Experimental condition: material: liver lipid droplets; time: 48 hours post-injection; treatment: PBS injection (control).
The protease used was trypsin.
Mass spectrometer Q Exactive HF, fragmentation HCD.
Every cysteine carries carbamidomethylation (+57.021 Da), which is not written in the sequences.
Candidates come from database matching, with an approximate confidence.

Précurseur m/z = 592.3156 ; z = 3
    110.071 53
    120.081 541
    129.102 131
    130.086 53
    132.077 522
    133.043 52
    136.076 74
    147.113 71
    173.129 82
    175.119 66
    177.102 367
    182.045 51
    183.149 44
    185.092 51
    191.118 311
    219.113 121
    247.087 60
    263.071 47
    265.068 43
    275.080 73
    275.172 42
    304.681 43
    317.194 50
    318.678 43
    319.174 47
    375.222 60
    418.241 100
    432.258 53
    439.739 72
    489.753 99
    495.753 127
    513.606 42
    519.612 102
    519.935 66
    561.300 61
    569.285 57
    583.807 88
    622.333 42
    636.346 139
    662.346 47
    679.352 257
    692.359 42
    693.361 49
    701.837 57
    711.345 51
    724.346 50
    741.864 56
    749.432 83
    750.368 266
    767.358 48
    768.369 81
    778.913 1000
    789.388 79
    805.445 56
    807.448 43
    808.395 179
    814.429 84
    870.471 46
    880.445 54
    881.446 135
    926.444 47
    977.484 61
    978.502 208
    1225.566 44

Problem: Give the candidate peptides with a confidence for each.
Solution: FAPERPGVIEGGFTAAR
Confidence: probable, 95%

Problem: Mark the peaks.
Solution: 175.119 (y1+) | 317.194 (y3+) | 418.241 (y4+) | 622.333 (y6+) | 679.352 (y7+) | 808.395 (y8+) | 778.913 (y15++) | 519.612 (y15+++) | 814.429 (y16++) | 219.113 (b2+) | 191.118 (a2+) | 636.346 (internal-PERPGV) | 120.081 (immonium F)